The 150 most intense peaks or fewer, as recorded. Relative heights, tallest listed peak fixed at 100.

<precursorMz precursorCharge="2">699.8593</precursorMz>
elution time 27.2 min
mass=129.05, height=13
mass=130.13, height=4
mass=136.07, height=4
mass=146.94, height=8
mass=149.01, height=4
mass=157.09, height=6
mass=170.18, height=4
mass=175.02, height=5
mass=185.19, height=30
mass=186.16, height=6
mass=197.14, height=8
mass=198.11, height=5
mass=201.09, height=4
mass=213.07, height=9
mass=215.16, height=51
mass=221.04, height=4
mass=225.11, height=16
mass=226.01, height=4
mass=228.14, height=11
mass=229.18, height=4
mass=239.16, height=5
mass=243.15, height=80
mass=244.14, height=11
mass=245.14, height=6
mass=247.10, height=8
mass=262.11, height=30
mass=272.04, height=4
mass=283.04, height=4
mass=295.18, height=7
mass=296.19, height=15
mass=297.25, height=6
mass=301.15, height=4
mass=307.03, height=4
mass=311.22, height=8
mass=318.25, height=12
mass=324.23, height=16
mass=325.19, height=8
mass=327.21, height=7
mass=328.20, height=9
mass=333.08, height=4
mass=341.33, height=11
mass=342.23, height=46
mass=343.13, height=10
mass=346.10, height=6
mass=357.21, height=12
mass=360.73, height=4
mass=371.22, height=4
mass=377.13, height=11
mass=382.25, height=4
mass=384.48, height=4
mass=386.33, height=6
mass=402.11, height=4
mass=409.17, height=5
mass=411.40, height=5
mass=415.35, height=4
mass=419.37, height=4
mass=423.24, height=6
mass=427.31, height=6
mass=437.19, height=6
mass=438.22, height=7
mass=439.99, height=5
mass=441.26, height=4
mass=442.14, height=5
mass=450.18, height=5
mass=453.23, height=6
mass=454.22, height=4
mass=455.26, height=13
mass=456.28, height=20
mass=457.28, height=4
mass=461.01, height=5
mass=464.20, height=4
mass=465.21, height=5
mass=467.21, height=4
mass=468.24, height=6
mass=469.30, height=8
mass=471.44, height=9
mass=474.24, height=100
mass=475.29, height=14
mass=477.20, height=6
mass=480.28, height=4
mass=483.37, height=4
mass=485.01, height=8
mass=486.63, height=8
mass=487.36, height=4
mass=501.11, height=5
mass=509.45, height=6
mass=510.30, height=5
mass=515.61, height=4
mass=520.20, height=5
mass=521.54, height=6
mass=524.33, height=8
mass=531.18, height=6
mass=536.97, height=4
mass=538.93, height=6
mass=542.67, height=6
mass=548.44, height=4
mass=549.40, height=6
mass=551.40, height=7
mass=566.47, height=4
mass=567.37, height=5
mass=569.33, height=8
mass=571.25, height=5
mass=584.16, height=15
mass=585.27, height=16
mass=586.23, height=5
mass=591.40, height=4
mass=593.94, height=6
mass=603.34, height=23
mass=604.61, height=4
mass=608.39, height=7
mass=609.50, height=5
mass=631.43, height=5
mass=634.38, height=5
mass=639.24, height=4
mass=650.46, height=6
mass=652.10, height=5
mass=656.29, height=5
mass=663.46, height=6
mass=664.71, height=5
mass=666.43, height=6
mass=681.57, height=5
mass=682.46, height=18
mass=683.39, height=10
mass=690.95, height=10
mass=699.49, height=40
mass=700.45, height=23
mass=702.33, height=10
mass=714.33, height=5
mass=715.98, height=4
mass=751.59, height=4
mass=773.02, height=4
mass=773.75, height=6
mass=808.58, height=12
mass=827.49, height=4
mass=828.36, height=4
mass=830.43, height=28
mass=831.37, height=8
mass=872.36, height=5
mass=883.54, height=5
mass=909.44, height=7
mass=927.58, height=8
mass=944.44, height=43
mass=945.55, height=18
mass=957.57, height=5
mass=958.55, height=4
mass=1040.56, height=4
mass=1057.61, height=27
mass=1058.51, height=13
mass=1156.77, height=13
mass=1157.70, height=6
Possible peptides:
* ELVINGAVEPDDK	confident, 99%
PTMs: none
Monoisotopic mass: 1397.7038 Da
Precursor error: +0.2 ppm
Intensity explained: 44%
Backbone bonds with an ion: 9 of 12
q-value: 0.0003
Protein match: Transcriptional regulator, GntR family (Ccel_2604, B8I6U0)
Position in protein: 22-34
Species: Ruminiclostridium cellulolyticum
Observed mass: 1397.704 Da
Residues whose order the peaks leave open: E1-L2, G6-A7, D12-K13
Peak labels:
129.05 y1-H2O
215.16 a2
225.11 b2-H2O
243.15 b2
262.11 y2
324.23 b3-H2O
342.23 b3
377.13 y3
427.31 a4
455.26 b4
456.28 y4-H2O
474.24 y4
475.29 y4 iso1
551.40 b5-H2O
569.33 b5
585.27 y5-H2O
603.34 y5
608.39 b6-H2O
690.95 precursor-H2O(2+)
702.33 y6
830.43 y8
831.37 y8 iso1
944.44 y9
945.55 y9 iso1
1040.56 y10-NH3
1057.61 y10
1058.51 y10 iso1

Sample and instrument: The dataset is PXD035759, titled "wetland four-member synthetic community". Recorded for this sample: organism: Ruminiclostridium cellulolyticum + Desulfovibrio vulgaris + Methanospirillum hungatei + Methanosaeta concilii; strain: H10 + Hildenborough + JF-1 + GP6; material: cells (quad-culture cell pellet); medium: modified VM medium with 10 g/L cellulose. The proteins underwent trypsin digestion. Fragmentation by HCD; spectra measured on LTQ Orbitrap Elite. Fragments were measured at unit resolution, so match them within 0.5 m/z.